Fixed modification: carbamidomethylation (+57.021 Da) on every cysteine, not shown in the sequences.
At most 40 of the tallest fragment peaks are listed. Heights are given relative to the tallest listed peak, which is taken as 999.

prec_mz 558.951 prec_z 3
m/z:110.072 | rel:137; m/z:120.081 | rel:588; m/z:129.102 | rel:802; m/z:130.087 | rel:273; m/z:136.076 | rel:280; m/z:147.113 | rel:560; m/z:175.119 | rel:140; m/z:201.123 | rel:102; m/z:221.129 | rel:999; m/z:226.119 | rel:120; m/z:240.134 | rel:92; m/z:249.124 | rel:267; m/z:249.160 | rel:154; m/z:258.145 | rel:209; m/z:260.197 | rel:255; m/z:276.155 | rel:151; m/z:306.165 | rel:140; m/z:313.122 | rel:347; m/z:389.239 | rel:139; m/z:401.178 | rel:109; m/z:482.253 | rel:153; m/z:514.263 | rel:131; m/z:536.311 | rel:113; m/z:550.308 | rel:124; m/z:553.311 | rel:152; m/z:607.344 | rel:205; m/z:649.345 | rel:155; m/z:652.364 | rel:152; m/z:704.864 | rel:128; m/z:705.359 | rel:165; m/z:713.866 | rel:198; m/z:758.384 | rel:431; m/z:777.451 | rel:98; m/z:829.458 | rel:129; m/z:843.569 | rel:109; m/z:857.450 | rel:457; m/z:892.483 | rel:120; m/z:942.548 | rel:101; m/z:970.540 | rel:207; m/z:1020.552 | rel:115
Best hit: TFEYNKDGIAFIEK, confident
Modifications: none
Chemical formula: C78H115N17O24
Theoretical neutral mass: 1673.8301 Da
Bond coverage: 9 of 13
Neutral mass: 1673.831 Da
Fragment annotation:
120.081 → imm F
129.102 → y1-H2O
130.087 → y1-NH3
136.076 → imm Y
147.113 → y1
221.129 → a2
249.124 → b2
258.145 → y2-H2O
276.155 → y2
389.239 → y3
536.311 → y4
607.344 → y5
649.345 → y11^2+
704.864 → y12-H2O^2+
705.359 → y12-NH3^2+
713.866 → y12^2+
777.451 → y7
892.483 → y8

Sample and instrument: Sample conditions: run type: standard. Fragmentation = HCD. The sample consists of synthetic peptides.